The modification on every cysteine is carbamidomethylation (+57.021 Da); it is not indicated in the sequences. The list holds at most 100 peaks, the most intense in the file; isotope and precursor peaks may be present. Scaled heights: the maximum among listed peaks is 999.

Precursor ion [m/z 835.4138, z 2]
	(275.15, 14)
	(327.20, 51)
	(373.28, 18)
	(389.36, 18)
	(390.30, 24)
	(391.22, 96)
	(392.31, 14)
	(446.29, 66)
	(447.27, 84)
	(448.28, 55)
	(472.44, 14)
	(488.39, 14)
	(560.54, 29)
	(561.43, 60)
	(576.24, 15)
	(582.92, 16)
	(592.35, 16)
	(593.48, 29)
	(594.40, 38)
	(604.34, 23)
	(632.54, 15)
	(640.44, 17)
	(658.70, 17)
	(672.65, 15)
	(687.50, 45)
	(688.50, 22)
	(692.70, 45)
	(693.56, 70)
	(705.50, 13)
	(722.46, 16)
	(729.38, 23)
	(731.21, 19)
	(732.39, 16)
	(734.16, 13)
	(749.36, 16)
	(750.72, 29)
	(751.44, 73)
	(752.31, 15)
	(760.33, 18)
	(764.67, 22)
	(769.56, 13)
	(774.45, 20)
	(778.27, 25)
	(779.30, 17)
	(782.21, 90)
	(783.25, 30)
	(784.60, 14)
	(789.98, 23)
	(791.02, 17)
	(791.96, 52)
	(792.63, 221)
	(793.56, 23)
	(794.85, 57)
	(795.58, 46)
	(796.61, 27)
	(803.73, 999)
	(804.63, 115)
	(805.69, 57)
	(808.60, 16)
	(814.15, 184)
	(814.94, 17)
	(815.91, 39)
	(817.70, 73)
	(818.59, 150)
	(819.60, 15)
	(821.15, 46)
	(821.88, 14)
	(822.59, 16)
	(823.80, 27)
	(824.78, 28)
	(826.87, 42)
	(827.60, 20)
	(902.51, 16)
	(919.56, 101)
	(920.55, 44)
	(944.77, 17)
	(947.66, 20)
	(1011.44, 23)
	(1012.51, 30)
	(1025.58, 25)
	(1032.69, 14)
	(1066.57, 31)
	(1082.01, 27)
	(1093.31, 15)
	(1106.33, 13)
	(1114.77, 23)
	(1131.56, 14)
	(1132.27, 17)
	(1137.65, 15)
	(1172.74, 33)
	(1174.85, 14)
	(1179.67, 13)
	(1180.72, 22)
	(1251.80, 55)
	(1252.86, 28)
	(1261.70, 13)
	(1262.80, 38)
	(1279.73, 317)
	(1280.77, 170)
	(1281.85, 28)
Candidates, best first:
#1 (+43.01)-VVFCRVDFNVPM(+15.99)K | 85%
Chemical formula: C74H116N20O20S2; Explained intensity: 21%; Cleavages seen: 5 of 12; Protein: Phosphoglycerate kinase (pgk, P40924); Organism: Bacillus subtilis; Residues the ladder does not order: V1-C4, R5-D7, P11-K13
Interpreted peaks: 1279.73: b10; 1280.77: b10+i; 919.56: b7; 391.22: y3; 751.44: y6; 561.43: y9²⁺; 687.50: b5-H2O; 920.55: b7+i; 1066.57: b8; 604.34: y5; 1180.72: b9; 752.31: y6+i; 392.31: y3+i

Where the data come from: The sample derives from Bacillus subtilis subsp. subtilis str. 168. Experimental condition: strain: 168 trp+; material: cells; extract: Lys-C digest; method: LTQ Orbitrap Elite, CID. Dissociation method: CID. Fragment tolerance: 0.5 m/z.